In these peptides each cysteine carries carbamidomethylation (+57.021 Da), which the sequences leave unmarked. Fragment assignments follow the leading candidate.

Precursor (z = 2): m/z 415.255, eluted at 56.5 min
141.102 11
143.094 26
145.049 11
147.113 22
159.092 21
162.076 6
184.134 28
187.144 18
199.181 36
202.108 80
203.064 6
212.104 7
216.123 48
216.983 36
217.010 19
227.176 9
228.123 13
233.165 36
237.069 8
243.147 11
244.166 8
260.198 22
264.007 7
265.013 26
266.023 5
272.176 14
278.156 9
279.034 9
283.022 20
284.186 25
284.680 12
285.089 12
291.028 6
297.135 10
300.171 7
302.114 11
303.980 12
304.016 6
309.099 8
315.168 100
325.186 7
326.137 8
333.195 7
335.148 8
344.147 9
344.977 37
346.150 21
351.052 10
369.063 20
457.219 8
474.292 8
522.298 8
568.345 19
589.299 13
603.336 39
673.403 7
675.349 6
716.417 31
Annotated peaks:
y1 +K 147.113
y2 +L 260.198
y4 +VD 474.292
y5 +E 603.336
y6 +L 716.417
b2 +LL 227.176
a2 199.181
ID: LLEVDLK, leaning, 70%; else ILEVDLK, doubtful, 25%
Neutral mass: 828.495 Da

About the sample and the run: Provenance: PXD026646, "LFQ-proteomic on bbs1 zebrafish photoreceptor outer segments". The sample derives from Danio rerio. The sample: material: photoreceptor outer segments (retina); genotype: bbs1 knockout; time: adult, 5 months; extract: sucrose gradient enriched outer segments. enzyme=trypsin. Instrument used: Q Exactive HF. Fragmentation used: HCD.